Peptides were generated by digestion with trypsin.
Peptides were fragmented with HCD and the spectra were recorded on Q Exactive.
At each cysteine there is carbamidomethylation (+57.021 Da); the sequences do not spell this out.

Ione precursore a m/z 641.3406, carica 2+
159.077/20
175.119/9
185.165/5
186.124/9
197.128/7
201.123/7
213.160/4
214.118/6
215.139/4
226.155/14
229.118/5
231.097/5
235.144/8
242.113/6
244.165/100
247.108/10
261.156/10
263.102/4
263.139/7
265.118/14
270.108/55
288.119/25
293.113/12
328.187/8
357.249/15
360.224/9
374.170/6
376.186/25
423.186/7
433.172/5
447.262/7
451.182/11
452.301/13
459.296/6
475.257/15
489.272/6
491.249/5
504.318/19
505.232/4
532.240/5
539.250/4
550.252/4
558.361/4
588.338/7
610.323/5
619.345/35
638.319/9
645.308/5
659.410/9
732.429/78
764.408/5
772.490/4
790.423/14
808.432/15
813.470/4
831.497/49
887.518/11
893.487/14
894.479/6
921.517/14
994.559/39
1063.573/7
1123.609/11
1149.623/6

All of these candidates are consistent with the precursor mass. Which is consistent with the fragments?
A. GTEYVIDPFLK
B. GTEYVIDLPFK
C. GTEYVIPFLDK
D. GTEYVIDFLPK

Answer: D (GTEYVIDFLPK).

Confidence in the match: confident, 99%
What each peak is:
244.165	y2
357.249	y3
504.318	y4
619.345	y5
732.429	y6
831.497	y7
994.559	y8
1123.609	y9
159.077	b2
288.119	b3
451.182	b4
550.252	b5
226.155	y2-H2O
489.272	y8-NH3 2+
270.108	b3-H2O
433.172	b4-H2O
532.240	b5-H2O
423.186	a4
185.165	int VI-CO
201.123	int ID-CO
213.160	int VI
229.118	int ID
231.097	int TE
235.144	int YV-CO
263.102	int DF
263.139	int YV
265.118	int EY-CO
293.113	int EY
328.187	int VID
376.186	int IDF
475.257	int VIDF
491.249	int YVID
Likely interfering peptide: RVPVPDGSLIDLTVVVNK, charge 3, m/z 641.04; its peaks: y2 261.156, y3 360.224, b4 452.301, y4 459.296, y5 558.361, y6 659.410, y7 772.490, b8 808.432, y8 887.518, b9 921.517, b11 1149.623